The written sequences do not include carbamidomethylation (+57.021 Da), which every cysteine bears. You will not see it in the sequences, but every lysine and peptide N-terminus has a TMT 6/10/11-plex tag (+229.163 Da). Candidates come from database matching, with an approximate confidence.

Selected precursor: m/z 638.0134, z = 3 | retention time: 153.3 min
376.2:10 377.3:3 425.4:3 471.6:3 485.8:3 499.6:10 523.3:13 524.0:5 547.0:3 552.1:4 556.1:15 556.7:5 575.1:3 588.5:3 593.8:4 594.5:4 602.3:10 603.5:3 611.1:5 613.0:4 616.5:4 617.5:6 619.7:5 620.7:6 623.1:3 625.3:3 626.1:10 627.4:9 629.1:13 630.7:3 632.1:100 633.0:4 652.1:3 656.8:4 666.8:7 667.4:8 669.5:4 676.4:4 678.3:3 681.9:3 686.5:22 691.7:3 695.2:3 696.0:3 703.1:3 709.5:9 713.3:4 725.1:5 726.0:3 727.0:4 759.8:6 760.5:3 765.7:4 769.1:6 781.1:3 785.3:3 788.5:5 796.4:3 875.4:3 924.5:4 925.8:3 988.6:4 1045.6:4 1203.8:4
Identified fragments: 376.2 = y1; 523.3 = y2; 709.5 = y3; 924.5 = y6; 788.5 = b4; 875.4 = b5; 988.6 = b6; 1045.6 = b7; 1203.8 = b9; 602.3 = b9^2; 686.5 = b10-18^2; 632.1 = precursor-18^3; 377.3 = y1+i
Assignment: QLWMSLGGTWM[+15.9949]K [0.99]
Modifications: oxidation on M11; Formula: C82[13C]8H140N18[15N]2O21S2; Share of listed intensity explained: 44%; Backbone bonds with an ion: 7 of 11; Organism: Homo sapiens; Precursor neutral mass: 1911.018 Da

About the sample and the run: The specimen is from Homo sapiens. Digestion of the proteins employed trypsin. Instrument used: Orbitrap Fusion. Fragmentation used: CID. The fragment scans are low resolution (about ±0.5 m/z).